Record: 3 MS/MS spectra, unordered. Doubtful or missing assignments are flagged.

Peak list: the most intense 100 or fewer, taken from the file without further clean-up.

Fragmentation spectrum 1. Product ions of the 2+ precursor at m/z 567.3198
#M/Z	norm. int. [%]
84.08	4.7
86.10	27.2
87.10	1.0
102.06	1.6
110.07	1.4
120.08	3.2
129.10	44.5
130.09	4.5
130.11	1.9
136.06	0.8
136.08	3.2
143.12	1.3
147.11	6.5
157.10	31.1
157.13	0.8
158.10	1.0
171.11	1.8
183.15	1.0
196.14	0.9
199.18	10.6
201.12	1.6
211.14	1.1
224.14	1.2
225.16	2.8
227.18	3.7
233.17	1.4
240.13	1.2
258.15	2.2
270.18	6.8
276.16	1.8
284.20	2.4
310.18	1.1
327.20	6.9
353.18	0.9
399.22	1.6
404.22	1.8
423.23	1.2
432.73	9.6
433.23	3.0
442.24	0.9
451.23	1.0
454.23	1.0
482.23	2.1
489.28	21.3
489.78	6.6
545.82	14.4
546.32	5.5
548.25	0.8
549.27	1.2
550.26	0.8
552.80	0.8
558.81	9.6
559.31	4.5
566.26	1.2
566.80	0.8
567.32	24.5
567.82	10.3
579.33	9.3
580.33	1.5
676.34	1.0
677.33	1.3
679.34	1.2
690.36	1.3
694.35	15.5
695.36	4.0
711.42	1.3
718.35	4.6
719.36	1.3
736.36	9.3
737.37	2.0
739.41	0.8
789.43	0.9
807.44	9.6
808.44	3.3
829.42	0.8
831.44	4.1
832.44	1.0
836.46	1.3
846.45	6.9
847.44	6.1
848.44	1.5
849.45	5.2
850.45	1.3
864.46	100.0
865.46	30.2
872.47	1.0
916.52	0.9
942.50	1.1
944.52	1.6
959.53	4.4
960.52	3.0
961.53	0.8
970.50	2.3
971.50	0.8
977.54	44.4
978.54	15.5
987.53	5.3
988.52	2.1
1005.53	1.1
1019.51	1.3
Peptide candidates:
1) [+42.0106]-IIGIDRFEK via the M+1 peak: 0.90
Theoretical neutral mass: 1131.6288 Da
Labelled peaks: 864.46 is y7 | 129.10 is y1-H2O | 977.54 is y8 | 865.46 is y7 isotope | 86.10 is immonium L/I | 489.28 is y8 2+ | 694.35 is y5 | 978.54 is y8 isotope | 432.73 is y7 2+ | 807.44 is y6 | 579.33 is y4 | 846.45 is y7-H2O | 489.78 is y8 2+ isotope | 147.11 is y1 | 847.44 is y7-NH3 | 84.08 is immonium K-NH3 | 130.09 is y1-NH3 | 959.53 is y8-H2O | 695.36 is y5 isotope | 808.44 is y6 isotope | 120.08 is immonium F | 960.52 is y8-H2O isotope | 433.23 is y7 2+ isotope | 284.20 is int(IGI) | 258.15 is y2-H2O | 130.11 is y1-H2O isotope | 276.16 is y2 | 171.11 is int(IG) | 404.22 is y6 2+ | 102.06 is immonium E | 399.22 is int(IGID) | 848.44 is y7-NH3 isotope | 580.33 is y4 isotope | 143.12 is int(IG-CO) | 677.33 is y5-NH3 | 423.23 is y3 | 676.34 is y5-H2O | 87.10 is immonium L/I isotope | 789.43 is y6-H2O | 442.24 is int(GIDR) | 961.53 is y8-H2O 2nd isotope | 548.25 is int(DRFE)

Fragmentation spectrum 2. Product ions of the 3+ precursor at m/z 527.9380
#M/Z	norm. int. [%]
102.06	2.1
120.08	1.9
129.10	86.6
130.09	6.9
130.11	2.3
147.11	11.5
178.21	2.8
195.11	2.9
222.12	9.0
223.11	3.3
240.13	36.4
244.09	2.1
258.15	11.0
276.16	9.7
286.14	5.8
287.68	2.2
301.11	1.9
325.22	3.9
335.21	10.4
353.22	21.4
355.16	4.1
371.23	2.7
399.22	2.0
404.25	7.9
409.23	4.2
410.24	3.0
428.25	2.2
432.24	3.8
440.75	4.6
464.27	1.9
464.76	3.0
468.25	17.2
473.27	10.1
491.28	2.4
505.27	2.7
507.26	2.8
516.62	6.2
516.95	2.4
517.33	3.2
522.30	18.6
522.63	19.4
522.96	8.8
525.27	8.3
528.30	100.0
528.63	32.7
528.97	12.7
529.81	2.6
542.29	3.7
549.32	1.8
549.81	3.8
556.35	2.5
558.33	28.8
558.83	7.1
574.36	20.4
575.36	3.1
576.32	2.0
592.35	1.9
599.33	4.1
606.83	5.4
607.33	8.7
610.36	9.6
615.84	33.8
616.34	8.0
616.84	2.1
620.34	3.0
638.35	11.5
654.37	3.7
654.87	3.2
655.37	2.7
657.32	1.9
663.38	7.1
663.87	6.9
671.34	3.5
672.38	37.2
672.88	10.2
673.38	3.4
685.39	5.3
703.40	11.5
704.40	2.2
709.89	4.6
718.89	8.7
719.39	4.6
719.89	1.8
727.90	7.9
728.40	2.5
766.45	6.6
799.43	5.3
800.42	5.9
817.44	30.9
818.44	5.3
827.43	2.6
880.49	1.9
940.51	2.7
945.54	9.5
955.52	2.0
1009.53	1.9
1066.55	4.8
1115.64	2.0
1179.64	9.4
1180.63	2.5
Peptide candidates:
1) KELDNFEILFAN[+0.9840]K: 0.60
2) KELDN[+0.9840]FEILFANK: 0.25
These differ only in where the modification sits.
Labelled peaks (best match): 129.10 is y1-H2O | 240.13 is b2-H2O | 817.44 is y7-H2O | 353.22 is b3-H2O | 468.25 is b4-H2O | 147.11 is y1 | 258.15 is b2 | 130.09 is y1-NH3 | 818.44 is y7-H2O isotope | 409.23 is y7-H2O 2+ | 371.23 is b3 | 130.11 is y1-H2O isotope | 102.06 is immonium E | 576.32 is y5-NH3 | 120.08 is immonium F

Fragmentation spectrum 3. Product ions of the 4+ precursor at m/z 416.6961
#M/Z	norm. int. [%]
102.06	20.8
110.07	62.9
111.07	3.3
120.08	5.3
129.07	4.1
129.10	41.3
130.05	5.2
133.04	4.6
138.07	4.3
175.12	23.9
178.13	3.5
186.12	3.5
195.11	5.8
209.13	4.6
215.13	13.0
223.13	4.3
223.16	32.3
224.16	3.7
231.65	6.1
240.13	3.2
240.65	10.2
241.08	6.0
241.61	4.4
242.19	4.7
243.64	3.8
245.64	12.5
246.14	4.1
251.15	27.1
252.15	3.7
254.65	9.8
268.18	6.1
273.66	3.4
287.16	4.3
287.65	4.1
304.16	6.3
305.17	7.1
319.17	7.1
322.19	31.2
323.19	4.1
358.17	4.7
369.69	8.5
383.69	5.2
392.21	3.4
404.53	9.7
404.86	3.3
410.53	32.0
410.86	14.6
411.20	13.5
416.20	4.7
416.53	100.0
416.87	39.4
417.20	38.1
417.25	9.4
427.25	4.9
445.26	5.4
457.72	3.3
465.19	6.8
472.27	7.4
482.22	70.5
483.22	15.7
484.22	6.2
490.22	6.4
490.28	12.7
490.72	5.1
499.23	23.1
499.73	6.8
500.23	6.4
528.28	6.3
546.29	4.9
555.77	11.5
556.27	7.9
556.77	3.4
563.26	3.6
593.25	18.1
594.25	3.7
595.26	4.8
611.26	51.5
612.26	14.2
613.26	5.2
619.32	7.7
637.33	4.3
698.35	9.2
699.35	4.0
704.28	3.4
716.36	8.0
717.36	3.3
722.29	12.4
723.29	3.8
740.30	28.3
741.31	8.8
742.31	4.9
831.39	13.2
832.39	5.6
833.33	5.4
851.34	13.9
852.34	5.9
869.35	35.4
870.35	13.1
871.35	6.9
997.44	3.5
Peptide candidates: none found

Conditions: The sample material stems from Borreliella burgdorferi.